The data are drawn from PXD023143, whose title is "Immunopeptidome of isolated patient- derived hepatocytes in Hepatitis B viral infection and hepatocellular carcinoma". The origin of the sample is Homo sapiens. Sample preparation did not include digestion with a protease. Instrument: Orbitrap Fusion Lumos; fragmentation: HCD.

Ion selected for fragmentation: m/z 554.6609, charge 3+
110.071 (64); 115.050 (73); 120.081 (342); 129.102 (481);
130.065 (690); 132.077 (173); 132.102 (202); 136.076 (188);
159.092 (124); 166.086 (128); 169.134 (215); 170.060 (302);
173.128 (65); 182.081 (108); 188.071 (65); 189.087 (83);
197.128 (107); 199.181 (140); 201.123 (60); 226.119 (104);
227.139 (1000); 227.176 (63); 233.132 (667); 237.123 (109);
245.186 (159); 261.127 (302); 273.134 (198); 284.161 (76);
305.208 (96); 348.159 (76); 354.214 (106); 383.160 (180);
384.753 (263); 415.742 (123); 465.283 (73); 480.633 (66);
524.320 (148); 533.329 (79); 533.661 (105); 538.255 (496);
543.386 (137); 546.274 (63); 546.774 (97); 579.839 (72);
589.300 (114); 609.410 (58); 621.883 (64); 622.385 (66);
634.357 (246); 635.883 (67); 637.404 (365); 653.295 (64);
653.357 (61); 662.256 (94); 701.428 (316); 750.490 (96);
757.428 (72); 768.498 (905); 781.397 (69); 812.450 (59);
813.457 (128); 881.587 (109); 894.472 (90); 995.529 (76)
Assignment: M(+15.99)LSTGFKIPQKGILI
P(correct): 0.99
Formula: C77H132N18O20S; Calculated monoisotopic mass: 1660.9586 Da; Mass error: +1.4 ppm; Explained intensity: 43%; Organism: Homo sapiens; Neutral mass: 1660.961 Da
Marked peaks: 120.08: immonium F | 132.10: y1 | 197.13: b2-CH4SO | 227.18: y2-H2O | 233.13: a2 | 245.19: y2 | 261.13: b2 | 284.16: b3-CH4SO | 348.16: b3 | 354.21: internal PQK | 384.75: y7++ | 524.32: internal PQKGI | 533.33: precursor-CH4SO+++ | 533.66: precursor-CH4SO+++ M+1 | 543.39: y5 | 589.30: b6-CH4SO | 637.40: internal PQKGIL | 653.30: b6 | 701.43: y13++ | 757.43: b14-NH3++ | 768.50: y7 | 781.40: b7 | 881.59: y8 | 894.47: b8